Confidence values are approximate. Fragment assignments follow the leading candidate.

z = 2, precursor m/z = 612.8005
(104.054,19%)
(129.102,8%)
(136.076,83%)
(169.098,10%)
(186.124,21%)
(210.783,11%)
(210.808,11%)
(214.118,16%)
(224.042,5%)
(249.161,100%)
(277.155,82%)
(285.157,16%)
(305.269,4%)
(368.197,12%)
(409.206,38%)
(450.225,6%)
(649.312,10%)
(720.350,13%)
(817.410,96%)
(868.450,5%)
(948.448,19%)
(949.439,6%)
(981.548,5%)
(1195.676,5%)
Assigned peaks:
450.225,y4
649.312,y6
720.350,y7
817.410,y8
409.206,y8++
948.448,y9
277.155,b2
129.102,y1-H2O
249.161,a2
169.098,internal PA
104.054,immonium M
136.076,immonium Y
Putative peptide: YLMPAAQTSDK (0.99)
Modifications: none; Calculated monoisotopic mass: 1223.5856 Da; Matched intensity: 80%; Bonds covered: 5 of 10; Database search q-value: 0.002; Order taken from the database: Y1-L2, A6-Q7, T8-K11

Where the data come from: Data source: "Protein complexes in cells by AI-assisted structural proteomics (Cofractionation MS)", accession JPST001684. The sample material stems from Bacillus subtilis subsp. subtilis str. 168. Recorded for this sample: strain: 168. Digestion protease: trypsin. Analysis was carried out on Q Exactive.